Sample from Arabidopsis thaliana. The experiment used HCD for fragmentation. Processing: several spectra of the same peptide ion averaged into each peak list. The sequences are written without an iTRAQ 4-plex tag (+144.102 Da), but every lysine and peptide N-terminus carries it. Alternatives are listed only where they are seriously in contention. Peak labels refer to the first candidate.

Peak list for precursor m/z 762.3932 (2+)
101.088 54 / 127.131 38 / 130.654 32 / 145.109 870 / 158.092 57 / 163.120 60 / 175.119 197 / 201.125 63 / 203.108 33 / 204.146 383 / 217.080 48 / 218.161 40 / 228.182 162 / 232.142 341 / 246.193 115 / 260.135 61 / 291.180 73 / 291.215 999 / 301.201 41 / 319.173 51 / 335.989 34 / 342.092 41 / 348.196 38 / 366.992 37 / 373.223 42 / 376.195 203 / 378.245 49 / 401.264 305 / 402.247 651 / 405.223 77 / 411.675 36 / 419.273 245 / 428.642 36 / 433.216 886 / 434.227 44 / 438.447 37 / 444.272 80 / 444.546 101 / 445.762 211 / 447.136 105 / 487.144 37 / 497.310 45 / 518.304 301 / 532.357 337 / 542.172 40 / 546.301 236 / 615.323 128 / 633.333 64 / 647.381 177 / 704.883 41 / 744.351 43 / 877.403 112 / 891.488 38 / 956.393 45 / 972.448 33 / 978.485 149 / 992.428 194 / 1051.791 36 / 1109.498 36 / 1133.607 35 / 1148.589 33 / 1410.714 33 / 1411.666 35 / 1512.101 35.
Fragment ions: 291.215: y1 +K, 419.273: y2 +Q, 532.357: y3 +I, 647.381: y4 +D, 978.485: y7 +SED, 1148.589: y9 +GL, 232.142: b1 +S, 319.173: b2 +S, 376.195: b3 +G, 433.216: b4 +G, 546.301: b5 +L, 633.333: b6 +S, 877.403: b8 +ED, 992.428: b9 +D, 401.264: y2-H2O, 402.247: y2-NH3, 615.323: b6-H2O, 204.146: a1, 291.180: a2, 348.196: a3, 405.223: a4, 518.304: a5, 201.125: internal LS, 217.080: internal SE, 447.136: internal SEDD, 145.109: tag ion, 434.227: b4 M+1
Ranking:
1. SSGGLSEDDIQK (almost certain, 99%)
Modified residues: only the fixed ones | Elemental formula: C57[13C]6H106N16[15N]2O25 | Matched intensity: 77% | Bonds covered: 10 of 11